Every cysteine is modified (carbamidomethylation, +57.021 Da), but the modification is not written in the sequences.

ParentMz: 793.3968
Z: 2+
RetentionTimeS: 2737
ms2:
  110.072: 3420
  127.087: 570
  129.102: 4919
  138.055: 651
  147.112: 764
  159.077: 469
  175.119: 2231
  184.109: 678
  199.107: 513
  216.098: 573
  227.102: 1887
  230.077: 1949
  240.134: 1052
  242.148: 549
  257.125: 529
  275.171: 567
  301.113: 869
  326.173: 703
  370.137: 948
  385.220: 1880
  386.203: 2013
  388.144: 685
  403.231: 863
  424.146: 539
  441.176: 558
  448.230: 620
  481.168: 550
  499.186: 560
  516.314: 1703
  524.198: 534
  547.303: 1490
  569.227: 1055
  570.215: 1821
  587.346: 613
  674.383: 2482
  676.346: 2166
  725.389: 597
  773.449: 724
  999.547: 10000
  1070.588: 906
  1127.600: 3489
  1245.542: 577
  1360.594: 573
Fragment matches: 129.10 -> y1-H2O+ | 147.11 -> y1+ | 159.08 -> TG internal | 199.11 -> PE-CO internal | 216.10 -> NT internal | 227.10 -> PE internal | 230.08 -> b2+ | 242.15 -> LQ internal | 257.13 -> QQ internal | 275.17 -> y2+ | 326.17 -> PEV internal | 370.14 -> b4-H2O+ | 385.22 -> y3-H2O+ | 386.20 -> y3-NH3+ | 388.14 -> b4+ | 403.23 -> y3+ | 441.18 -> b5-H2O+ | 499.19 -> b6-NH3+ | 516.31 -> y4+ | 569.23 -> b7-H2O+ | 570.22 -> b7-NH3+ | 587.35 -> y5+ | 674.38 -> y6+ | 773.45 -> y7+ | 999.55 -> y9+ | 1070.59 -> y10+ | 1127.60 -> y11+
First choice: DNTGAGAPEVSALQQK (prob. 0.99)
Formula: C65H108N20O26; Backbone bonds with an ion: 12 of 15; Observed mass: 1584.779 Da

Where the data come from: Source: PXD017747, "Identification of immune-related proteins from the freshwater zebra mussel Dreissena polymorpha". Species of origin: Dreissena polymorpha. The protein sample was treated with trypsin for digestion. These spectra were measured on Q Exactive HF.